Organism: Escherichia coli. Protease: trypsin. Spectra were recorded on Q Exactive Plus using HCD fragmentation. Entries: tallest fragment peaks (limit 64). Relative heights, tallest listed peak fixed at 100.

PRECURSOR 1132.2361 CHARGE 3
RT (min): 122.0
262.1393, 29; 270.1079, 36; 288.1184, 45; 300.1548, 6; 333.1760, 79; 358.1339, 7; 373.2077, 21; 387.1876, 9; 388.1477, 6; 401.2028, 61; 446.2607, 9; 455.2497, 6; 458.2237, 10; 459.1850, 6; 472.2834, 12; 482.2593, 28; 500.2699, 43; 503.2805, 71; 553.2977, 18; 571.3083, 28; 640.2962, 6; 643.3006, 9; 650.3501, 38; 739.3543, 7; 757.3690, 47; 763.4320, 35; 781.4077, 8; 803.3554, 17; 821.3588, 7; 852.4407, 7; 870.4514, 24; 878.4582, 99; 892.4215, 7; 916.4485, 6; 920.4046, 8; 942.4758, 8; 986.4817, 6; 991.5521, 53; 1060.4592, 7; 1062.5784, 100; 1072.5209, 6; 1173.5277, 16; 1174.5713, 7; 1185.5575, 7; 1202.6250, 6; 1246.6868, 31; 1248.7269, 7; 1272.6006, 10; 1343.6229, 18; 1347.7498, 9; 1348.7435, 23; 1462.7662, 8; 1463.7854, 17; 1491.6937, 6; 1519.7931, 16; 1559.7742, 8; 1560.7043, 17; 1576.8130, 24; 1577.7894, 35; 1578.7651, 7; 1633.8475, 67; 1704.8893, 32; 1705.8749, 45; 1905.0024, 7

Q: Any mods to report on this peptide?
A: Modified: yes (deamidation on N7).

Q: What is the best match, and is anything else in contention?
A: GTEIVAN[Deamidated]AIADSEAFSIAGGGDTLAAIDLFGIADK
How sure: probable, 95%

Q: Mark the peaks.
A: 262.1393 (y2) | 270.1079 (b3-H2O) | 288.1184 (b3) | 300.1548 (internal N[Deamidated]AI) | 333.1760 (y3) | 373.2077 (a4) | 387.1876 (internal IADS) | 401.2028 (b4) | 446.2607 (y4) | 482.2593 (b5-H2O) | 500.2699 (b5) | 503.2805 (y5) | 553.2977 (b6-H2O) | 571.3083 (b6) | 650.3501 (y6) | 739.3543 (b8-H2O) | 757.3690 (b8) | 763.4320 (y7) | 852.4407 (b9-H2O) | 870.4514 (b9) | 878.4582 (y8) | 991.5521 (y9) | 1062.5784 (y10) | 1246.6868 (y12) | 1272.6006 (b13) | 1343.6229 (b14) | 1347.7498 (y13) | 1462.7662 (y14) | 1519.7931 (y15) | 1559.7742 (y16-NH3) | 1560.7043 (b16-NH3) | 1576.8130 (y16) | 1633.8475 (y17) | 1704.8893 (y18) | 1905.0024 (y20)